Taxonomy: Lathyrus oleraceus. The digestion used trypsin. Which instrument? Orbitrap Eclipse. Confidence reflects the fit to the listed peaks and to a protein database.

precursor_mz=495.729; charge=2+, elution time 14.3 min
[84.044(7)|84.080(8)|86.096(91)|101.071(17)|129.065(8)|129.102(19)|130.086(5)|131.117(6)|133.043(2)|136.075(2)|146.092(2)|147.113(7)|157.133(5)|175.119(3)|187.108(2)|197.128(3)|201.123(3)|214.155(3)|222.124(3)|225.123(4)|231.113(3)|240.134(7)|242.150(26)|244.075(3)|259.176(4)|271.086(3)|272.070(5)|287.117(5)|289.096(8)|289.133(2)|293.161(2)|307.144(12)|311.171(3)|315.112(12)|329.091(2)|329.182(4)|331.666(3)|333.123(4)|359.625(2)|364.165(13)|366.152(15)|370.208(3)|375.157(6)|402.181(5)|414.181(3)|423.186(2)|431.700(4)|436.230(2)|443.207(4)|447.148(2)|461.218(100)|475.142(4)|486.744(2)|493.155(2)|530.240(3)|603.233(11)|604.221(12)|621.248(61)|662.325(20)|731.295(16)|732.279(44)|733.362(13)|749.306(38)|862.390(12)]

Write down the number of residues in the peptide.
The peptide is 9 residues long.

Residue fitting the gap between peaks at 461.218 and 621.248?
Gap of 160.030 observed, consistent with residue mass 160.031 for cysteine (C) with carbamidomethylation.

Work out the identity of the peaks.
147.113 = y1 +K; 307.144 = y2 +C[Carbamidomethyl]; 364.165 = y3 +G; 461.218 = y4 +P; 231.113 = y4²⁺; 621.248 = y5 +C[Carbamidomethyl]; 749.306 = y6 +Q; 375.157 = y6²⁺; 862.390 = y7 +I; 431.700 = y7²⁺; 129.065 = b2 +GA; 242.150 = b3 +I; 370.208 = b4 +Q; 530.240 = b5 +C[Carbamidomethyl]; 129.102 = y1-H2O; 130.086 = y1-NH3; 289.133 = y2-H2O; 443.207 = y4-H2O; 604.221 = y5-NH3; 732.279 = y6-NH3; 423.186 = y7-NH3²⁺; 101.071 = a2; 214.155 = a3; 289.096 = int. QC[Carbamidomethyl]; 315.112 = int. C[Carbamidomethyl]PG; 402.181 = int. IQC[Carbamidomethyl]; 475.142 = int. C[Carbamidomethyl]PGC[Carbamidomethyl]; 84.044 = imm Q-NH3; 84.080 = imm K-NH3; 86.096 = imm L/I; 133.043 = imm C(cam)

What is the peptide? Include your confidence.
1. GAIQC[Carbamidomethyl]PGC[Carbamidomethyl]K | 99%
Probable co-eluting peptide: EKAPENFR (2+, m/z 495.75): 175.119 = y1; 329.182 = b3; 436.230 = y3; 662.325 = y5; 733.362 = y6